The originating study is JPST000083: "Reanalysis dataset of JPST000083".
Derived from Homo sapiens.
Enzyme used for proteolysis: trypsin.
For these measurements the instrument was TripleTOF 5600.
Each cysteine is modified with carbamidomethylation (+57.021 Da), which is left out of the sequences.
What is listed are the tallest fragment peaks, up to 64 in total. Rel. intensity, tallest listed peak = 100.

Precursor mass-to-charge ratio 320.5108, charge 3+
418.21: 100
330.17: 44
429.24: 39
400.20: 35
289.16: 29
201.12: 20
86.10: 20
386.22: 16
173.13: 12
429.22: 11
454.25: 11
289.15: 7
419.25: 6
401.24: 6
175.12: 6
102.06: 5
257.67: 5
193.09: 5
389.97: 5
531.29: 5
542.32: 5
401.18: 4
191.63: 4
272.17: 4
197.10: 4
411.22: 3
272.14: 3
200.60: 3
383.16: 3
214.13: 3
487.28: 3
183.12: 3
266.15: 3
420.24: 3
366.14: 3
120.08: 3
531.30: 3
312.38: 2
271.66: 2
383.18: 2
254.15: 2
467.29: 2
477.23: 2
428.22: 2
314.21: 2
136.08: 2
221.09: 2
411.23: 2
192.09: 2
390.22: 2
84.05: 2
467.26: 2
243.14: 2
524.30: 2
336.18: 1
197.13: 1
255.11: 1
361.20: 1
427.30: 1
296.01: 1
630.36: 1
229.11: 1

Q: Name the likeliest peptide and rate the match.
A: SIEVIENR (99%)

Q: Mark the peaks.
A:
imm. L/I	86.10
imm. E	102.06
a2	173.13
y1	175.12
b2-H2O	183.12
y3-H2O++	200.60
b2	201.12
y4++	266.15
y2-NH3	272.14
y2	289.16
b3	330.17
y3-H2O	400.20
y3-NH3	401.18
a4	401.24
b4-H2O	411.22
y3	418.21
b4	429.24
y4	531.29
b5	542.32
y5	630.36